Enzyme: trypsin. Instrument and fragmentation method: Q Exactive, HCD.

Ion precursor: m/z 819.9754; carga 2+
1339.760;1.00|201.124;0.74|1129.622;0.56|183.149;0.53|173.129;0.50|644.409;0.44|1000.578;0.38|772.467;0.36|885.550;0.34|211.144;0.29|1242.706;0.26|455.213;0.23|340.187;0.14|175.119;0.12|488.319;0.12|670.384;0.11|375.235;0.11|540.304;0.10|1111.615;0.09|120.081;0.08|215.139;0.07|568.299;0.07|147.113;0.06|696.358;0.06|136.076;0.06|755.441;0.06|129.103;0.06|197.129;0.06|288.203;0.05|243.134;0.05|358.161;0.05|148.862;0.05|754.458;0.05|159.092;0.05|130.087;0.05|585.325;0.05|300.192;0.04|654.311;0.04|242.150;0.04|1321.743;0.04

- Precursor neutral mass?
  Neutral mass = 2 × (m/z − 1.00728) = 1637.936 Da.

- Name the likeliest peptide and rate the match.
  SLVPLEDLQGVLSLR
Reliability: confident

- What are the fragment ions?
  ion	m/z
a2	173.129
y1	175.119
internal-PL-CO	183.149
internal-VP	197.129
b2	201.124
internal-PL	211.144
internal-LE-CO	215.139
internal-LQ	242.150
internal-LE	243.134
y2	288.203
b3	300.192
internal-PLE	340.187
internal-LED	358.161
y3	375.235
internal-PLED	455.213
y4	488.319
internal-PLEDL	568.299
y6	644.409
y12^2+	670.384
internal-PLEDLQ	696.358
y7-H2O	754.458
y7-NH3	755.441
y7	772.467
y8	885.550
y9	1000.578
y10-H2O	1111.615
y10	1129.622
y11	1242.706
y12-H2O	1321.743
y12	1339.760

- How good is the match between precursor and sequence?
  The m/z should be 819.9749 in theory, so the error is +0.6 ppm.

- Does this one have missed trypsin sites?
  Zero missed sites.

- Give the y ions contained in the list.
  y1, y2, y3, y4, y6, y7, y8, y9, y10, y11 and y12.